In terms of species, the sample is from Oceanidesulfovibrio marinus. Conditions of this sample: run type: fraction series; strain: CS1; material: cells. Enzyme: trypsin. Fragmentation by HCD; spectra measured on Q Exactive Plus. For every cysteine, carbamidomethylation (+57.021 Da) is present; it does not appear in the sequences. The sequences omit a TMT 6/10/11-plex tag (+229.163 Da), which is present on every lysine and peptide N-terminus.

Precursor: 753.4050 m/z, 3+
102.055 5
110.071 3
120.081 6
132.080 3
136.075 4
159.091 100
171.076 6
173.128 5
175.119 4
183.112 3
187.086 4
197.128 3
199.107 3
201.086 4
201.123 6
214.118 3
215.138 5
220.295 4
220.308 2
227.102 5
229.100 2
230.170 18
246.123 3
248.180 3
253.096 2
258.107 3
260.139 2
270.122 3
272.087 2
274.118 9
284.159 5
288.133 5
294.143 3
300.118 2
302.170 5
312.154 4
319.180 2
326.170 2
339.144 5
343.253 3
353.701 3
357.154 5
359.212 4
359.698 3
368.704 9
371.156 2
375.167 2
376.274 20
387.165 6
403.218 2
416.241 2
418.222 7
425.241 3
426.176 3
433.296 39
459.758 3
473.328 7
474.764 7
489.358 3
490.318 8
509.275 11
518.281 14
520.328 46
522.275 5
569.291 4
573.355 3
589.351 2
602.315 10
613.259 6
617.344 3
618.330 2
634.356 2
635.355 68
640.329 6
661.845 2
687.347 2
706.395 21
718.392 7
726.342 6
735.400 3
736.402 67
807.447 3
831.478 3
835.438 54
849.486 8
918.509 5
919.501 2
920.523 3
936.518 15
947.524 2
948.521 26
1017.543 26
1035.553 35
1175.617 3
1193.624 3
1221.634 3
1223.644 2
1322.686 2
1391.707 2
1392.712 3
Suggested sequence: EYLAEISWTSLTN(+0.98)SGK
Estimated confidence: secure, 99%
Elemental formula: C96[13C]8H162N20[15N]2O33; Cleavages seen: 14 of 15; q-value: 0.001; Species: Oceanidesulfovibrio marinus; Measured neutral mass: 2257.193 Da; Stretches of unproven order: T12-N13
Ions assigned: 102.055 -> immonium E, 136.075 -> immonium Y, 159.091 -> immonium W, 173.128 -> internal-IS-CO, 183.112 -> internal-IS-H2O, 197.128 -> internal-LT-H2O, 201.086 -> internal-AE, 201.123 -> internal-IS, 215.138 -> internal-LT, 230.170 -> whole tag, 246.123 -> internal-SW-CO, 260.139 -> internal-WT-CO, 270.122 -> internal-WT-H2O, 274.118 -> internal-SW, 284.159 -> internal-TSL-H2O, 288.133 -> internal-WT, 302.170 -> internal-TSL, 357.154 -> internal-SWT-H2O, 359.212 -> b1, 359.698 -> y5-H2O(2+), 368.704 -> y5(2+), 375.167 -> internal-SWT, 376.274 -> y1, 403.218 -> internal-TSLT, 416.241 -> y6-H2O(2+), 433.296 -> y2, 459.758 -> y7-H2O(2+), 520.328 -> y3, 522.275 -> b2, 617.344 -> b3-H2O, 618.330 -> y4-NH3, 635.355 -> b3, 706.395 -> b4, 718.392 -> y5-H2O, 736.402 -> y5, 807.447 -> a5, 831.478 -> y6-H2O, 835.438 -> b5, 849.486 -> y6, 918.509 -> y7-H2O, 920.523 -> a6, 936.518 -> y7, 948.521 -> b6, 1017.543 -> b7-H2O, 1035.553 -> b7, 1221.634 -> b8, 1223.644 -> y9, 1322.686 -> b9, 1391.707 -> b10-H2O, 1392.712 -> b10-H2O+i